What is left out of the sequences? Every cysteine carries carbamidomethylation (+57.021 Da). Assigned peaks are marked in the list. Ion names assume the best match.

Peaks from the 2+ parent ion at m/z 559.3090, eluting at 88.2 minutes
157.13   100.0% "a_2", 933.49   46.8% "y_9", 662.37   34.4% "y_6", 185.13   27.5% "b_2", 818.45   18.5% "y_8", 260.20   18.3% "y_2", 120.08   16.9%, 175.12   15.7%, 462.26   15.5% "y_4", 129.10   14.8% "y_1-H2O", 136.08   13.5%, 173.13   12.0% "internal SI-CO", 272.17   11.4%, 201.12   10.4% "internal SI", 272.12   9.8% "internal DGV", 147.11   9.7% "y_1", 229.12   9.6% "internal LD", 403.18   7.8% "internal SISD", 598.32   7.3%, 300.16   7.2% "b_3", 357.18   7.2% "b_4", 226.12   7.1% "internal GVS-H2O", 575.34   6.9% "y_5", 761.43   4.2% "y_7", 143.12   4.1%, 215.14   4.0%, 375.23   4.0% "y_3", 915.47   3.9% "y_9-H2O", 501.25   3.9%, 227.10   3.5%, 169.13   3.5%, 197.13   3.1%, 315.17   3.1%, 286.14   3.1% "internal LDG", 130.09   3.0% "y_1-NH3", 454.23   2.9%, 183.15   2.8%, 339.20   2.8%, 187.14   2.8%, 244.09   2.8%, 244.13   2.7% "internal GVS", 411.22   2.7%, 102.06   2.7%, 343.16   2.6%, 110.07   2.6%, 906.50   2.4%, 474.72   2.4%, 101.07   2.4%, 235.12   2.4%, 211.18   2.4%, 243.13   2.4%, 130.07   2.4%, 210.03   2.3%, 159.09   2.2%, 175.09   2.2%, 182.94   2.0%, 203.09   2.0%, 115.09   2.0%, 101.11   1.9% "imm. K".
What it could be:
1. ALDGVSISDLK [99%]
Elemental formula: C48H84N12O18; Monoisotopic mass: 1116.6027 Da; Precursor mass error: +0.7 ppm; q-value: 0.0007; Protein: Replication protein A 70 kDa DNA-binding subunit (RPA1, P27694); Organism: Homo sapiens; Cleavage: one end was not made by the enzyme; Order not shown by the fragments: A1-L2

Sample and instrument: Species sampled: Homo sapiens. Sample details: strain: Saos-2; material: cells; genotype: adenoviral overexpression of DNp73beta; extract: co-immunoprecipitate. Digestion protease: trypsin. Instrument = Q Exactive HF; fragmentation = HCD.